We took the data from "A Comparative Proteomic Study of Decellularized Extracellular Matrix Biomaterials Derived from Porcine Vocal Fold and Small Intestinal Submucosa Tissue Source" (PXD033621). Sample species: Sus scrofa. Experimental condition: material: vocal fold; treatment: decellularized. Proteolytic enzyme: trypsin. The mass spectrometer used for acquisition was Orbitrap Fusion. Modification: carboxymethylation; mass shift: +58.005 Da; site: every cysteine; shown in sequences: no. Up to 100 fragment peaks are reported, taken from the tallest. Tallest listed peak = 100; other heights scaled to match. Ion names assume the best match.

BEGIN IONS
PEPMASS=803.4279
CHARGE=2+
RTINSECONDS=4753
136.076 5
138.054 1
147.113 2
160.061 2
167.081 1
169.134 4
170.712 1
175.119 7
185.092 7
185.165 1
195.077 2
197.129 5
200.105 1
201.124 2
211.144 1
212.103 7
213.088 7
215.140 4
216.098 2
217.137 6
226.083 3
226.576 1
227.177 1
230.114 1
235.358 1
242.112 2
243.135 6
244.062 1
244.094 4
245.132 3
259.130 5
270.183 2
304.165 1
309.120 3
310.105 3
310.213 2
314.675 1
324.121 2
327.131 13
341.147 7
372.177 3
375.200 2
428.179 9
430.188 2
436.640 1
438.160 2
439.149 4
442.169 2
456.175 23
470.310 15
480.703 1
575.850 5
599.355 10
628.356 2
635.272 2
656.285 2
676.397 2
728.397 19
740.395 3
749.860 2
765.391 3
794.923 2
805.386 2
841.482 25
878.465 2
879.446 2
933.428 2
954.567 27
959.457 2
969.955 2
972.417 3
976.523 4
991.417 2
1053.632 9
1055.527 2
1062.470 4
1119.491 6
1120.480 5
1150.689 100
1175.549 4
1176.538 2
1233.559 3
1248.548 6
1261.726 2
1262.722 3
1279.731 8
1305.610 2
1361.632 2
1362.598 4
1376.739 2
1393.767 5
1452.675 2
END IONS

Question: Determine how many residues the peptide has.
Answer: It contains 14 residues.

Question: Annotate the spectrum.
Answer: y10 (1150.689), y8 (954.567), y7 (841.482), b4 (456.175), y6 (728.397), y4 (470.310), b3 (327.131), y5 (599.355), y9 (1053.632), a4 (428.179), y11 (1279.731), b2 (213.088), a2 (185.092), y1 (175.119), internal-PNE (341.147), internal-PN (212.103), internal-LE (243.135), y10++ (575.850), internal-PV (197.129), y12 (1393.767), internal-LE-CO (215.140), internal-PV-CO (169.134), b4-NH3 (439.149), internal-NE (244.094), b3-NH3 (310.105), internal-LEE (372.177), b3-H2O (309.120), internal-NE-H2O (226.083), y11-H2O 13C (1262.722), b4-H2O (438.160), b6-NH3 (635.272), internal-NE-CO (216.098), y11-H2O (1261.726), internal-PVL (310.213), y12-NH3 (1376.739), b8 (878.465), b2-H2O (195.077), prec-NH3++ (794.923), internal-LL (227.177)

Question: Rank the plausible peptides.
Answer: {"DPNEPVLLEEPVVR": 0.99}

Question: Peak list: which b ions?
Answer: b2, b3, b4 and b8.

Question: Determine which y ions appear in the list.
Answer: y1, y4, y5, y6, y7, y8, y9, y10, y11 and y12.

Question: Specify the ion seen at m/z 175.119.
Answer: Peak m/z 175.119 -> y1: the last residue (R), charge 1+.

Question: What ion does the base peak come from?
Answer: m/z 1150.689 is y10: the last 10 residues (PVLLEEPVVR), charge 1+.